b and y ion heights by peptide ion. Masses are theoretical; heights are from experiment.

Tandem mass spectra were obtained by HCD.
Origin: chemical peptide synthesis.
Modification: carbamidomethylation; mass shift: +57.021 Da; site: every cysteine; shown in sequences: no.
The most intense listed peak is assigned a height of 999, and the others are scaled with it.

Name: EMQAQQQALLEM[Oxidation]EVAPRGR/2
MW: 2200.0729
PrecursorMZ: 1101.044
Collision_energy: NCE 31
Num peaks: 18
175.12 58 y1+
232.14 87 y2+
389.15 92 b3+
460.19 62 b4+
485.29 90 y4+
556.33 85 y5+
588.24 54 b5+
655.40 127 y6+
716.30 43 b6+
784.44 51 y7+
844.36 46 b7+
915.40 74 b8+
931.48 89 y8+
1028.48 99 b9+
1036.52 176 y18++
1060.52 999 y9+
1141.57 57 b10+
1270.61 59 b11+

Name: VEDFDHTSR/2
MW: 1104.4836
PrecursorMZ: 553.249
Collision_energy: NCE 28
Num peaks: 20
175.12 49 y1+
229.12 450 b2+
250.63 35 y4++
262.15 94 y2+
308.15 24 y5++
344.15 283 b3+
363.20 168 y3+
381.68 176 y6++
439.19 719 y7++
491.21 22 b4+
500.26 398 y4+
503.71 764 y8++
606.24 55 b5+
615.28 323 y5+
743.30 55 b6+
762.35 301 y6+
844.35 33 b7+
877.38 999 y7+
931.38 12 b8+
1006.42 260 y8+

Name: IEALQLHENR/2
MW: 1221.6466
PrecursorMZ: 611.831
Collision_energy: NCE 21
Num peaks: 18
175.12 43 y1+
243.13 241 b2+
289.16 229 y2+
314.17 298 b3+
398.71 35 y6++
418.20 212 y3+
427.26 118 b4+
455.25 130 y7++
490.77 999 y8++
555.26 549 y4+
668.35 334 y5+
796.41 375 y6+
805.46 134 b7+
909.49 96 y7+
934.50 147 b8+
980.53 255 y8+
1048.54 32 b9+
1109.57 30 y9+

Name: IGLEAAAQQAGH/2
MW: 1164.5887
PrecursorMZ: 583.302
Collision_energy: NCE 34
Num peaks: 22
156.08 643 y1+
171.11 999 b2+
213.10 559 y2+
284.14 647 y3+
284.20 392 b3+
306.15 35 y6++
341.67 27 y7++
377.19 16 y8++
412.19 313 y4+
413.24 108 b4+
441.71 9 y9++
484.28 37 b5+
498.25 11 y10++
540.25 155 y5+
555.31 22 b6+
611.29 499 y6+
626.35 11 b7+
682.33 496 y7+
753.36 575 y8+
882.41 300 y9+
995.49 43 y10+
1052.51 212 y11+

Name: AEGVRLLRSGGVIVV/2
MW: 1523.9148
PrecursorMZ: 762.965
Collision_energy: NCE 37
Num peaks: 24
118.09 48 y1+
201.09 180 b2+
217.15 329 y2+
258.11 170 b3+
330.24 19 y3+
357.18 28 b4+
448.28 120 b8++
491.79 33 b9++
513.28 123 b5+
520.30 37 b10++
548.81 110 b11++
598.35 296 b12++
626.36 23 b6+
634.41 28 y12++
654.89 345 b13++
662.92 999 y13++
704.43 268 b14++
727.45 32 y14++
739.45 81 b7+
786.48 47 y8+
899.57 65 y9+
1012.65 139 y10+
1168.75 22 y11+
1195.69 15 b12+

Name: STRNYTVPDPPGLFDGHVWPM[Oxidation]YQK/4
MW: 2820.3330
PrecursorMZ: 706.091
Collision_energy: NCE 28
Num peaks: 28
147.11 35 y1+
230.12 15 b4++
275.17 12 y2+
362.17 69 b6++
411.71 58 b7++
459.23 13 b4+
460.24 13 b8++
564.27 50 y14+++
566.28 30 b10++
581.28 56 y9++
596.62 999 y15+++
622.29 30 b5+
638.79 14 y10++
667.32 335 y17+++
682.32 167 y5+
700.34 96 y18+++
712.33 18 y11++
723.34 240 b6+
773.39 28 b14++
797.38 61 y13++
822.41 770 b7+
845.91 240 y14++
868.40 78 y6+
894.43 783 y15++
951.95 63 y16++
967.47 35 y7+
1000.47 209 y17++
1034.49 198 b9+

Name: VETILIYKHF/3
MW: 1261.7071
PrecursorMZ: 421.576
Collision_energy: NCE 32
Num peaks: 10
166.09 271 y1+
229.12 171 b2+
303.15 999 y2+
330.17 92 b3+
410.74 92 y6++
431.24 162 y3+
517.81 33 y8++
594.30 326 y4+
707.39 290 y5+
820.47 258 y6+

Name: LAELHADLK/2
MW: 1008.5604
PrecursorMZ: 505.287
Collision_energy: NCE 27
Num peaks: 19
147.11 210 y1+
185.13 436 b2+
260.20 999 y2+
292.16 36 y5++
314.17 278 b3+
348.71 51 y6++
375.22 58 y3+
413.23 219 y7++
427.26 35 b4+
446.26 149 y4+
448.75 489 y8++
564.31 121 b5+
583.32 404 y5+
635.35 60 b6+
696.40 290 y6+
750.38 835 b7+
825.45 561 y7+
863.46 90 b8+
896.48 315 y8+

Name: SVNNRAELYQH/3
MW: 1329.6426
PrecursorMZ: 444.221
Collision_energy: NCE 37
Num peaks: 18
156.08 999 y1+
187.11 114 b2+
224.10 3 y3++
284.14 34 y2+
301.15 4 b3+
386.19 12 b7++
447.20 50 y3+
458.74 6 y7++
515.76 16 y8++
560.28 24 y4+
571.29 13 b5+
572.78 72 y9++
622.31 6 y10++
642.33 5 b6+
689.33 7 y5+
760.36 10 y6+
771.37 22 b7+
884.46 6 b8+

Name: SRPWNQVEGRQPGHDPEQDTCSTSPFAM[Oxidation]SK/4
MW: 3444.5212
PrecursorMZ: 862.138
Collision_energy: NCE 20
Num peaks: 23
234.14 173 y2+
348.67 182 y6++
582.28 193 b15+++
657.65 176 b17+++
696.34 943 y6+
700.33 438 b18+++
738.67 608 b19+++
772.36 754 b20+++
783.37 506 y7+
815.40 429 b14++
825.70 671 b21+++
851.36 795 y15++
854.71 393 b22+++
872.92 999 b15++
884.42 406 y8+
888.39 305 b23+++
917.40 285 b24+++
971.45 666 y9+
985.96 225 b17++
997.48 156 b8+
1107.51 168 b19++
1131.48 256 y10+
1347.56 242 y12+

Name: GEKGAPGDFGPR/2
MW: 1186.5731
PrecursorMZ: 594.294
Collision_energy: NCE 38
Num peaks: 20
175.12 32 y1+
187.07 77 b2+
272.17 30 y2+
315.17 39 b3+
329.19 50 y3+
372.19 137 b4+
373.19 81 y7++
408.70 7 y8++
443.22 165 b5+
476.26 800 y4+
501.26 145 y10++
540.28 4 b6+
565.78 2 y11++
591.29 32 y5+
648.31 68 y6+
712.33 10 b8+
745.36 999 y7+
816.40 156 y8+
873.42 716 y9+
1001.52 66 y10+

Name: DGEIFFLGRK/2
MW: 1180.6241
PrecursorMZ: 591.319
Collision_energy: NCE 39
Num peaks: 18
147.11 105 y1+
173.06 268 b2+
302.10 999 b3+
303.21 24 y2+
310.70 13 y5++
360.24 200 y3+
384.23 56 y6++
415.18 108 b4+
440.77 24 y7++
473.32 280 y4+
505.30 9 y8++
533.81 19 y9++
562.25 24 b5+
620.39 574 y5+
767.46 941 y6+
880.54 198 y7+
1009.58 19 y8+
1066.60 15 y9+